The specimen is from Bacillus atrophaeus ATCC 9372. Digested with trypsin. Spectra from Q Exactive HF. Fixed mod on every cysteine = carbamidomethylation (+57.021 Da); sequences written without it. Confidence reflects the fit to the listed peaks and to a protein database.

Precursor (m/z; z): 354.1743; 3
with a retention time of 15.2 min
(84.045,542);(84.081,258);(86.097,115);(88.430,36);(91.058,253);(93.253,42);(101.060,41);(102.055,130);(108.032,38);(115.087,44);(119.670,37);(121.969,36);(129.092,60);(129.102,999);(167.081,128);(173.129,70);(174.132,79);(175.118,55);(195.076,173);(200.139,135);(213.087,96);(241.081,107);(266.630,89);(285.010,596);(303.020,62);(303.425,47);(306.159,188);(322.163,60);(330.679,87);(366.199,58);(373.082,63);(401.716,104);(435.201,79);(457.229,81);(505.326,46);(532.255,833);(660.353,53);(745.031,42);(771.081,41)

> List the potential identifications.
EEAAKPEMR
Confidence in the match: very high
Lower-ranked matches: none

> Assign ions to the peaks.
y4 532.26; imm(E-H2O) 84.05; imm(K-NH3) 84.08; y2 306.16; a1 102.06; b2-H2O 241.08; y7^2+ 401.72; y4^2+ 266.63; y5^2+ 330.68; y8-H2O^2+ 457.23; y3 435.20; y5-NH3^2+ 322.16; y6^2+ 366.20; y1 175.12; y5 660.35

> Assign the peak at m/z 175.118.
m/z 175.118 is identified as y1, representing the last residue (R), charge 1+.